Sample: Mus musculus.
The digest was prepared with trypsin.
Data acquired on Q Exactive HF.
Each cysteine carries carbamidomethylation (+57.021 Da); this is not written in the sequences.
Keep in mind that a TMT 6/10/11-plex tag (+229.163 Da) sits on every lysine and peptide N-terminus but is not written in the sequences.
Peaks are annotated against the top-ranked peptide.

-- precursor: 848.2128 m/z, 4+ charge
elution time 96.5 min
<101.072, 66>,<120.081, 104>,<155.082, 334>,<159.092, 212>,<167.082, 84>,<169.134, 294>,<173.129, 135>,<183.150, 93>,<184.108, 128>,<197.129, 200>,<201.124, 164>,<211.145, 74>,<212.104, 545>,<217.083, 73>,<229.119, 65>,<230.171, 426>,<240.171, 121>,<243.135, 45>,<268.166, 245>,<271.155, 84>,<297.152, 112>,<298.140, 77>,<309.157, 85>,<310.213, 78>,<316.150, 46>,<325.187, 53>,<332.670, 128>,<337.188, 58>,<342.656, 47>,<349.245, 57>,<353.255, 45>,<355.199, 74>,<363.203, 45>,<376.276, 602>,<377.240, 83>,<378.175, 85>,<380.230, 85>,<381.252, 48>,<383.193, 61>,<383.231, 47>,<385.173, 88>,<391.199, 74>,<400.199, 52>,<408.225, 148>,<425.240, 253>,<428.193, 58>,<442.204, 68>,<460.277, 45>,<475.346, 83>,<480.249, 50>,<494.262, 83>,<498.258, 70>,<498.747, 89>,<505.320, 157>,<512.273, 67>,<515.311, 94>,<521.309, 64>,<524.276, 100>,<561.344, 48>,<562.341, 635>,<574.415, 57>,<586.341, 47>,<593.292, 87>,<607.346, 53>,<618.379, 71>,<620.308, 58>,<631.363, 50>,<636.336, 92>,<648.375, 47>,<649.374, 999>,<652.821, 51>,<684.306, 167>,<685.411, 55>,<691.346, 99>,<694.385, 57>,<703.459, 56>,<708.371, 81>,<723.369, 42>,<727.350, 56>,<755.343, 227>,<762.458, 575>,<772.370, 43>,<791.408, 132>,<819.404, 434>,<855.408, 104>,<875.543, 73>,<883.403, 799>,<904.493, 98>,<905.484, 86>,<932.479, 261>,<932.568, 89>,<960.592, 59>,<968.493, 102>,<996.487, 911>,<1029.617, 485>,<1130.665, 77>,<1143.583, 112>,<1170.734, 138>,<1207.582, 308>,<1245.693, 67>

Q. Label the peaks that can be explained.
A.
imm(Q): 101.07
imm(F): 120.08
internal PG: 155.08
internal PV-CO: 169.13
internal SI-CO: 173.13
internal LP-CO: 183.15
internal PN-CO: 184.11
internal PV: 197.13
internal SI: 201.12
internal LP: 211.15
internal PN: 212.10
internal DT: 217.08
internal LD: 229.12
tag ion: 230.17
internal PGI: 268.17
internal LDS-H2O: 298.14
internal PNP: 309.16
internal PVL: 310.21
internal LDS: 316.15
y4^2+: 325.19
a1: 349.25
y1: 376.28
b1: 377.24
internal PGIL: 381.25
internal PNPV: 408.23
internal PVLD: 425.24
b2-CH4SO: 460.28
y2: 505.32
internal PVLDS: 512.27
y8^2+: 515.31
internal PNPVL: 521.31
b2: 524.28
y3: 562.34
b3-CH4SO: 620.31
y4-H2O: 631.36
internal PNPVLD: 636.34
y4: 649.37
b3: 684.31
b4-CH4SO: 691.35
a4: 727.35
b4: 755.34
y5: 762.46
b5-CH4SO: 819.40
a5: 855.41
y6: 875.54
b5: 883.40
y7: 932.57
a6: 968.49
b6: 996.49
y8: 1029.62
y9: 1130.67
b8-CH4SO: 1143.58
b8: 1207.58
y10: 1245.69

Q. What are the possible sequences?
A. FM(+15.99)CAQLPNPVLDSISIIDTPGILSGEK [0.99]